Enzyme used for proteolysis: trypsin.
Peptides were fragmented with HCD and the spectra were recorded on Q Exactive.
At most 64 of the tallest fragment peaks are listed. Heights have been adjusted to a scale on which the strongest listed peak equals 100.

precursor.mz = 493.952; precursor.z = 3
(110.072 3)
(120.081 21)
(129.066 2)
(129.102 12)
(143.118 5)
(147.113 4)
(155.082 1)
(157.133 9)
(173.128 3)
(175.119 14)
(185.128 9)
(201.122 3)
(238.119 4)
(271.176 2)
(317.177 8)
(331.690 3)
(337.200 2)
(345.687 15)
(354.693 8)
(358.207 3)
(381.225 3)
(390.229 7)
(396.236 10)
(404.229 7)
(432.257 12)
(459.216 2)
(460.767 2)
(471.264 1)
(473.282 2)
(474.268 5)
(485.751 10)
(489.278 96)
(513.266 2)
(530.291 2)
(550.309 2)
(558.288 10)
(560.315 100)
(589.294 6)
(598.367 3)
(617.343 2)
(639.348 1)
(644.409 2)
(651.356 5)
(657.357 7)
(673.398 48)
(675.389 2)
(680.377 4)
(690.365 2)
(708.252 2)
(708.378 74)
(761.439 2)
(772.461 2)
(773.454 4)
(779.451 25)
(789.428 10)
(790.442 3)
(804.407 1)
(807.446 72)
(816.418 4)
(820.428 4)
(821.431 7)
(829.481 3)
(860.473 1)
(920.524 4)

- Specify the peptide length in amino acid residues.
  The peptide is 16 residues long.

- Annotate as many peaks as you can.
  [(560.315, "y6"), (489.278, "y5"), (708.378, "b8"), (807.446, "b9"), (673.398, "y7"), (779.451, "a9"), (345.687, "b8-H2O++"), (175.119, "y1"), (432.257, "y4"), (396.236, "b4"), (789.428, "b9-H2O"), (185.128, "internal IA"), (157.133, "internal IA-CO"), (354.693, "b8++"), (317.177, "b7-H2O++"), (404.229, "b9++"), (651.356, "b7"), (680.377, "a8"), (920.524, "b10"), (358.207, "y3-NH3"), (173.128, "internal SI-CO"), (790.442, "b9-H2O M+1"), (829.481, "y9"), (201.122, "internal SI"), (460.767, "b10++"), (690.365, "b8-H2O"), (550.309, "b6"), (271.176, "y2-NH3"), (337.200, "y7++"), (772.461, "y8"), (129.066, "internal AG"), (155.082, "internal PG"), (471.264, "y5-H2O")]

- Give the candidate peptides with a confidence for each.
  {"RPAAPGTGVIAGGSIR": 0.99}

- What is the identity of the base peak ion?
  m/z 560.315 is labelled y6, which refers to the last 6 residues (AGGSIR), charge 1+.